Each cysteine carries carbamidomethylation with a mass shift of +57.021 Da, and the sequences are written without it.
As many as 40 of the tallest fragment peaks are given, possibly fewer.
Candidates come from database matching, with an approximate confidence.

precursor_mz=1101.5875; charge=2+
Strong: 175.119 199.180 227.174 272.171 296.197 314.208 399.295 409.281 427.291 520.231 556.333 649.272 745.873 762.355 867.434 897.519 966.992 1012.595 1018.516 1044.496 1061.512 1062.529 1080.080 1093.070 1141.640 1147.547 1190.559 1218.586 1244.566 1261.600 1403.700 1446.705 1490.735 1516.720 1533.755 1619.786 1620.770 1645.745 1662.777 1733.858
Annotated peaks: 175.119 is y1, 520.231 is y5, 649.272 is y6, 762.355 is y7, 1061.512 is y10, 1190.559 is y11, 1261.600 is y12, 1446.705 is y14, 1533.755 is y15, 1662.777 is y16, 227.174 is b2, 314.208 is b3, 427.291 is b4, 1012.595 is b10, 1141.640 is b11, 1044.496 is y10-NH3, 1244.566 is y12-NH3, 1516.720 is y15-NH3, 1645.745 is y16-NH3, 296.197 is b3-H2O, 409.281 is b4-H2O, 199.180 is a2, 399.295 is a4, 1093.070 is prec-NH3++
Possible identities:
#1 ILSLIESGKAEGAK[Carbamyl]LECGGAR, 90%
Formula: C92H160N28O32S; Precursor mass error: +5.9 ppm; Cleavages seen: 13 of 20; Neutral mass: 2201.160 Da

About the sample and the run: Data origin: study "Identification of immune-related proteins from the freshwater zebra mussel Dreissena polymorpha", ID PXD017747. Sample source (organism): Dreissena polymorpha. Digestion protease: trypsin. Spectra were acquired on Q Exactive HF.